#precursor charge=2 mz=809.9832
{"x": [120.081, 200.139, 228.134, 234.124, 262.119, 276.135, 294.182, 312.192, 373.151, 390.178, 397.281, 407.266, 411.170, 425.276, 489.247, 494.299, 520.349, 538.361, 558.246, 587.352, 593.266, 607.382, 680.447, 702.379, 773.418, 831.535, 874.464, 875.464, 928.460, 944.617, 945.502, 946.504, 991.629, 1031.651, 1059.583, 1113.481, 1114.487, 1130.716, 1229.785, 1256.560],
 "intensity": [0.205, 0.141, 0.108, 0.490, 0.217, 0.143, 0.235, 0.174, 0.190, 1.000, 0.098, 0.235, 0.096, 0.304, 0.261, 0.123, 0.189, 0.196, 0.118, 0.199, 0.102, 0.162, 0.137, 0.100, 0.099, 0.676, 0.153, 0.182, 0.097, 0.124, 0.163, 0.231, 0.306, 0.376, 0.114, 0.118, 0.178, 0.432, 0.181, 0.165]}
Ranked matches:
  NFQVVSIPTLILFK (confidence 0.99)
Precursor mass error: +1.5 ppm
Source protein: Thioredoxin (trxA, P9WG67)
Protein's organism: Mycobacterium tuberculosis
Order not fixed by the main ion series: N1-F2, P8-L10, F13-K14
Labelled peaks: 120.081 Imm-F | 200.139 internal QV-CO | 228.134 internal QV | 234.124 a2 | 262.119 b2 | 276.135 internal FQ | 294.182 y2 | 312.192 internal IPT | 373.151 b3-NH3 | 390.178 b3 | 407.266 y3 | 425.276 internal IPTL | 489.247 b4 | 520.349 y4 | 538.361 internal PTLIL | 831.535 y7 | 944.617 y8 | 1031.651 y9 | 1130.716 y10 | 1229.785 y11
Probably co-isolated: VPNPGEFADADAALLATADGLLER/3 at m/z 809.41, with 587.352 y5 | 702.379 y6 | 773.418 y7 | 874.464 y8 | 945.502 y9 | 1113.481 b11

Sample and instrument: Species sampled: Mycobacterium tuberculosis H37Rv. Digestion enzyme: trypsin. The mass spectrometer used for acquisition was Orbitrap Eclipse.